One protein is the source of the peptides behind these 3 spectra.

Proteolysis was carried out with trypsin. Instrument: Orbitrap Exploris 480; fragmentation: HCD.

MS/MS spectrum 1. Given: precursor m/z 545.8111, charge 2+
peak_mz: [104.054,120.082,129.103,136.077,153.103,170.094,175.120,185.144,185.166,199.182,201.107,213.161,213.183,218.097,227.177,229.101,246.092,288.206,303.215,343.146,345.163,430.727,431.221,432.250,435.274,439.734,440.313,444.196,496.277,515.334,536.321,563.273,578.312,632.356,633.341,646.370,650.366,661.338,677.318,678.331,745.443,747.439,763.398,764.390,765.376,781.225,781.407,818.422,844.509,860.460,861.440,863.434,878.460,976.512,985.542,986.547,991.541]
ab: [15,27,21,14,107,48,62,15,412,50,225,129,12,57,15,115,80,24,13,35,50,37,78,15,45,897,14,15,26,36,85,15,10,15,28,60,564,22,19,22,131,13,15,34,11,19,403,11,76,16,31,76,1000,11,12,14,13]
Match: VLPMNTFLR
Chance of being right: 99%
Next best: n/a
Peak labels: 104.054 immonium M, 120.082 immonium F, 175.120 y_1, 185.166 a_2, 201.107 internal-PM-28, 213.161 b_2, 229.101 internal-PM, 288.206 y_2, 343.146 internal-PMN, 430.727 y_7-18(2+), 431.221 y_7-17(2+), 435.274 y_3, 439.734 y_7(2+), 444.196 internal-PMNT, 496.277 y_8(2+), 536.321 y_4, 632.356 y_5-18, 633.341 y_5-17, 650.366 y_5, 763.398 y_6-18, 781.407 y_6, 861.440 y_7-17, 878.460 y_7, 991.541 y_8
Another precursor seems to contribute: NMVVMGLGLR [z=2] - 246.092 b_2, 345.163 b_3, 515.334 y_5, 646.370 y_6, 745.443 y_7, 844.509 y_8

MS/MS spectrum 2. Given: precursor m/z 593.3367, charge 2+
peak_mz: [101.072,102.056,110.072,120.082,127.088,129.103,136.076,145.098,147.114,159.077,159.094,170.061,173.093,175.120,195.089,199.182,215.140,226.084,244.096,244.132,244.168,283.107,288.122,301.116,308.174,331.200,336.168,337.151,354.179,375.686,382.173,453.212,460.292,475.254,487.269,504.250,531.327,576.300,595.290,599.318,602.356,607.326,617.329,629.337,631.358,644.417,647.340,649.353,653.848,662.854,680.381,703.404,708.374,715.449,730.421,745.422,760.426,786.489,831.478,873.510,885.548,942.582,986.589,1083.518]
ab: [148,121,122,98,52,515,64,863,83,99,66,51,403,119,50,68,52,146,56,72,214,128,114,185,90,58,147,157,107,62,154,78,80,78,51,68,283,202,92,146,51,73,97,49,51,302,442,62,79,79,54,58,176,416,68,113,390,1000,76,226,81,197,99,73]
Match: ENGVAALATAIR
Chance of being right: 99%
Next best: n/a
Peak labels: 102.056 a_1, 175.120 y_1, 226.084 b_2-18, 244.096 b_2, 244.132 internal-ATA, 283.107 b_3-18, 301.116 b_3, 382.173 b_4-18, 453.212 b_5-18, 460.292 y_4, 531.327 y_5, 644.417 y_6, 708.374 b_8-18, 715.449 y_7, 786.489 y_8, 885.548 y_9, 942.582 y_10
Another precursor seems to contribute: TATGEIGHLPYDKLIIATGSSPK [z=4] - 147.114 y_1, 173.093 b_2, 244.168 y_2, 331.200 y_3, 475.254 y_5, 576.300 y_6, 647.340 y_7, 760.426 y_8, 873.510 y_9, 986.589 y_10

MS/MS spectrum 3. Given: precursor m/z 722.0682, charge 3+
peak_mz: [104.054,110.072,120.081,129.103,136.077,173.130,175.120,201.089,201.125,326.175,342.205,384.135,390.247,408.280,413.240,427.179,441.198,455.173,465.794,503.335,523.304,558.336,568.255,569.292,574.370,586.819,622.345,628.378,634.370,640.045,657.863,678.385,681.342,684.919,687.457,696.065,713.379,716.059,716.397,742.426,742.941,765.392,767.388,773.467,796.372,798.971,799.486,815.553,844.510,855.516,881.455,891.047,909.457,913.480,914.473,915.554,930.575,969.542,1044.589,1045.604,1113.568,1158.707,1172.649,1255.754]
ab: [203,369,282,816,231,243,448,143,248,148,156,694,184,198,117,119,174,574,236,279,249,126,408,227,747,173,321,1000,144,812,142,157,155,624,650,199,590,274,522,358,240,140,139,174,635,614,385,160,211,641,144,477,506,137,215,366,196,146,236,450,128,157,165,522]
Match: MDHALLDLPLDDKIALSKR
Chance of being right: 99%
Next best: n/a
Peak labels: 104.054 immonium M, 110.072 immonium H, 173.130 internal-LS-28, 175.120 y_1, 201.125 internal-LS, 326.175 internal-DLP, 342.205 internal-LLD, 384.135 b_3, 390.247 y_3, 408.280 y_7(2+), 413.240 internal-ALLD, 427.179 a_4, 441.198 internal-PLDD, 455.173 b_4, 465.794 y_8(2+), 503.335 y_4, 523.304 y_9(2+), 568.255 b_5, 574.370 y_5, 628.378 y_11(2+), 640.045 y_17(3+), 678.385 y_18(3+), 681.342 b_6, 684.919 y_12(2+), 687.457 y_6, 716.059 precursor-18(3+), 716.397 precursor-17(3+), 742.426 y_13(2+), 796.372 b_7, 798.971 y_14(2+), 815.553 y_7, 855.516 y_15(2+), 881.455 a_8, 891.047 y_16(2+), 909.457 b_8, 930.575 y_8, 1045.604 y_9, 1158.707 y_10, 1255.754 y_11

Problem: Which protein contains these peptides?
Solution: Adenylyltransferase (C3Y92_19855, A0A4P6HT71, Solidesulfovibrio carbinolicus).

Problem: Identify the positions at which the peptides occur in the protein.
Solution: MDHALLDLPLDDKIALSKR (1-19), VLPMNTFLR (147-155), ENGVAALATAIR (156-167).

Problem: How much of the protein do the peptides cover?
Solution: A total of 40 of 270 residues (15%).